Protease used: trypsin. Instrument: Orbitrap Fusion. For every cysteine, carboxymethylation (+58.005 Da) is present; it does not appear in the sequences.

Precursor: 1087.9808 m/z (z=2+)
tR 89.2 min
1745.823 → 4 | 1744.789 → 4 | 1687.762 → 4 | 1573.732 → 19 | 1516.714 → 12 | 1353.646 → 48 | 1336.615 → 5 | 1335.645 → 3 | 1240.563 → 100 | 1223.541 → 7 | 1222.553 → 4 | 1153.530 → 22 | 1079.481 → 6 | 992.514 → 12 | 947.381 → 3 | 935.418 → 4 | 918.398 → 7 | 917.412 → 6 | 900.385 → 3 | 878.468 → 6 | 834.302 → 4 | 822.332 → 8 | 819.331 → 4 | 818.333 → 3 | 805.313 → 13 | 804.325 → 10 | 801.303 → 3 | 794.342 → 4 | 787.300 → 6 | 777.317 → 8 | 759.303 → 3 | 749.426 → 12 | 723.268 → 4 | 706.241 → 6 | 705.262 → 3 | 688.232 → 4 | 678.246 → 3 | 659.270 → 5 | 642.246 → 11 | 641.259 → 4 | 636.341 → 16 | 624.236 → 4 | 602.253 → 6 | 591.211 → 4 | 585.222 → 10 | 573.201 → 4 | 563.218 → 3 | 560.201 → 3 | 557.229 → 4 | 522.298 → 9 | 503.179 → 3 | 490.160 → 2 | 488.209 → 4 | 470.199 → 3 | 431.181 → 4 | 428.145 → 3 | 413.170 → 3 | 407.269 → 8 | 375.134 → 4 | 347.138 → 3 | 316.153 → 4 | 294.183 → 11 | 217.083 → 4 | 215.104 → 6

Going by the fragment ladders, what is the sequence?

Charge 2+ and m/z 1087.9808 put the neutral mass of the precursor at 2173.947 Da.

y series read C-terminus first; origin at water plus a proton (19.018):
y2 294.183: +275.165 = a gap that could be F + K
y3 407.269: +113.086 = L/I
y4 522.298: +115.029 = D
y5 636.341: +114.043 = N
y6 749.426: +113.085 = L/I
y7 878.468: +129.042 = E
y8 992.514: +114.046 = N
y9 1153.530: +161.016 = C(+58.01)
y10 1240.563: +87.033 = S
y11 1353.646: +113.083 = L/I
y12 1516.714: +163.068 = Y
y13 1573.732: +57.018 = G
y15 1744.789: +171.057 = a gap that could be G + N
Subtract the last y ion from the whole peptide (MH+): 430.17 = residues not identified by this step

b series, read from the N-terminus, starting from a proton (1.007):
b2 215.104: +214.097 = a gap that could be D + V
b3 316.153: +101.049 = T
b4 431.181: +115.028 = D
b 659.270: +228.089 = a gap that could be M + P, or N + N
b 822.332: +163.062 = Y
b 935.418: +113.086 = L/I

These steps get as far as (214.097 Da)TD(171.057 Da)GYLSCNELNDL(275.165 Da), leaving the gaps open. Leu and Ile weigh the same, so both are written L.

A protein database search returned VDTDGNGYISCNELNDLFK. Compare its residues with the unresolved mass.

Gap 214.097 -> VD (214.095)
Gap 171.057 -> GN (171.064)
Gap 275.165 -> FK (275.163)
Its calculated mass is 2173.947 Da, and the precursor gives 2173.947.

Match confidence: 99%
Fragment ions: y2 at 294.183; y3 at 407.269; y4 at 522.298; y5 at 636.341; y6 at 749.426; y7 at 878.468; y8 at 992.514; y9 at 1153.530; y10 at 1240.563; y11 at 1353.646; y12 at 1516.714; y13 at 1573.732; y15 at 1744.789; b2 at 215.104; b3 at 316.153; b4 at 431.181; b7 at 659.270; b8 at 822.332; b9 at 935.418; y10-H2O at 1222.553; y10-NH3 at 1223.541; y11-H2O at 1335.645; y11-NH3 at 1336.615; b4-H2O at 413.170; b6-NH3 at 585.222; b7-H2O at 641.259; b7-NH3 at 642.246; b8-H2O at 804.325; b8-NH3 at 805.313; b9-H2O at 917.412; b9-NH3 at 918.398; a8 at 794.342; p-NH3^2+ at 1079.481; internal DT at 217.083